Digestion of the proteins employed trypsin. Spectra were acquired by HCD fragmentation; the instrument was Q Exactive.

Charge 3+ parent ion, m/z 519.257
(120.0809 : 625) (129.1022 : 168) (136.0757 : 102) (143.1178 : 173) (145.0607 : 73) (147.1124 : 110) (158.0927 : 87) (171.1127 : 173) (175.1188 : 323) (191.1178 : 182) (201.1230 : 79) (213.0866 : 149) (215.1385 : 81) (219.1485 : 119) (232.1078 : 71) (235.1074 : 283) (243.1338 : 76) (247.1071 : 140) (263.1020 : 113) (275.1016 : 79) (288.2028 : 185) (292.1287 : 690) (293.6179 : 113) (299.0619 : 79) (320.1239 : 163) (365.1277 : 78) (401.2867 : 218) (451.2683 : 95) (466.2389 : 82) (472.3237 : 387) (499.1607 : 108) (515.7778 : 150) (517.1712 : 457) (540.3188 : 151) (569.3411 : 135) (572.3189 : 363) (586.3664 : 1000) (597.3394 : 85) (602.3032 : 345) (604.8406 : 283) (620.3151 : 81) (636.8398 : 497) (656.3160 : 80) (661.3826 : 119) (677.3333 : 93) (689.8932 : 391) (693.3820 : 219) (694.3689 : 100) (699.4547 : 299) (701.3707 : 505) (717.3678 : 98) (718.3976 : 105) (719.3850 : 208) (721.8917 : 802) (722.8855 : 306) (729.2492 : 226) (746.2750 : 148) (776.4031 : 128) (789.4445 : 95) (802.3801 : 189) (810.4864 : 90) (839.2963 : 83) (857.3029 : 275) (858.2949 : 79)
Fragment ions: 175.1188 y1 +R | 288.2028 y2 +I | 401.2867 y3 +L | 472.3237 y4 +A | 586.3664 y5 +N | 699.4547 y6 +L | 517.1712 b5 | 729.2492 b7 +PD | 857.3029 b8 +Q | 158.0927 y1-NH3 | 569.3411 y5-NH3 | 810.4864 y7-NH3 | 499.1607 b5-H2O | 839.2963 b8-H2O
Putative peptide: C(cam)PGDSPDQLNALIR 99%
Calculated mass: 1554.7460 Da
Backbone bonds with an ion: 8 of 13
Observed mass: 1554.749 Da
Order taken from the database: C1-S5, P6-D7